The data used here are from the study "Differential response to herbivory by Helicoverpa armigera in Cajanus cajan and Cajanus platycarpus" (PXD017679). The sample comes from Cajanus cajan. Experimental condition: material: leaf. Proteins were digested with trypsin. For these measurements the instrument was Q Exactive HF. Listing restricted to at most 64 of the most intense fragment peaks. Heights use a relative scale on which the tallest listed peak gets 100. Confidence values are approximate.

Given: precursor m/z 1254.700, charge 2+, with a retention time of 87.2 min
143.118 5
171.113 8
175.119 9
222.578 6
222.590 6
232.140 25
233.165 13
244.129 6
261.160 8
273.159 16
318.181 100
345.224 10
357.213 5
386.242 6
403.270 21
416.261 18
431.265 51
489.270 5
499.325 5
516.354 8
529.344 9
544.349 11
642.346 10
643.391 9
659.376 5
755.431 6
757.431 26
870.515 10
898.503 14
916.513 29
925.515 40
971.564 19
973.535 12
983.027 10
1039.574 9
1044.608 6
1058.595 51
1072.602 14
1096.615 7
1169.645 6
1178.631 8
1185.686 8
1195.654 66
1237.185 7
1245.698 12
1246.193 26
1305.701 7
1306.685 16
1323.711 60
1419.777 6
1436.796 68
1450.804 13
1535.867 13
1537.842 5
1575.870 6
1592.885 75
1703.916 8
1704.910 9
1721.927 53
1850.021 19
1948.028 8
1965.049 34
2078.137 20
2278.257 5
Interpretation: GLFIIDKEGVIQHSTINNLAIGR 0.99
Theoretical neutral mass: 2507.3860 Da; Bond coverage: 21 of 22; Protein match: thioredoxin-dependent peroxiredoxin (KK1_006499, A0A151U3D7); Protein positions: 190-212; Organism: Cajanus cajan
Identified fragments:
b3: 318.181
y15: 1592.885
y13: 1436.796
y11: 1195.654
y12: 1323.711
y16: 1721.927
y10: 1058.595
b4: 431.265
y17++: 925.515
y18: 1965.049
b8: 916.513
y7: 757.431
precursor-NH3++: 1246.193
y2: 232.140
a4: 403.270
y19: 2078.137
y9: 971.564
y17: 1850.021
y4: 416.261
y12-NH3: 1306.685
b10: 1072.602
b8-H2O: 898.503
int LF-CO: 233.165
y14: 1535.867
b13: 1450.804
precursor-H2O++: 1245.698
b9: 973.535
b5: 544.349
y8: 870.515
y18++: 983.027
y3: 345.224
y6: 643.391
y16-NH3: 1704.910
y19++: 1039.574
y5: 529.344
y1: 175.119
int LF: 261.160
a5: 516.354
b2: 171.113
y11-NH3: 1178.631
y16-H2O: 1703.916
b11: 1185.686
y18-NH3: 1948.028
y12-H2O: 1305.701
y21++: 1169.645
y13-NH3: 1419.777
int DK: 244.129
a10: 1044.608
y15-NH3: 1575.870
a2: 143.118
b14: 1537.842
b6: 659.376
int FIID: 489.270
int IDK: 357.213